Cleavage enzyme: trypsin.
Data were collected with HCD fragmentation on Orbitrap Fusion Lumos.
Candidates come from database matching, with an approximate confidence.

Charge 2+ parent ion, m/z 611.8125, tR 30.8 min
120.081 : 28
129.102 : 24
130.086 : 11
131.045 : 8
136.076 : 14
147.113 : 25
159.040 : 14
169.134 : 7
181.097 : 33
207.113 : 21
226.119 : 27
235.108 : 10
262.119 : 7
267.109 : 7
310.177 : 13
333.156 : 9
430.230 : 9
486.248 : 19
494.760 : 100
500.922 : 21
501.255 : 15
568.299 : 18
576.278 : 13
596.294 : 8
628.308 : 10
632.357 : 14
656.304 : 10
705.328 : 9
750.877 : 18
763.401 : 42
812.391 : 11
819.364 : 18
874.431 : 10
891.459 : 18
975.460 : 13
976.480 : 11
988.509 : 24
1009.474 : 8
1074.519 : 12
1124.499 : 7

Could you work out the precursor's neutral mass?
From (m/z − 1.00728) × 2 we get 1221.610 Da.

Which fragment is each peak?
{"y1": 147.11, "y6": 632.36, "y7": 763.40, "y8": 891.46, "y9": 988.51, "y9^2": 494.76, "b2": 235.11, "y1-H2O": 129.10, "y1-NH3": 130.09, "y8-NH3": 874.43, "y9-NH3^2": 486.25, "a2": 207.11, "internal-PQ": 226.12, "Imm-F": 120.08}

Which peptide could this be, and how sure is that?
FSPQMSVEAVK, probability 99%

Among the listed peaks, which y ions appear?
y1, y6, y7, y8 and y9.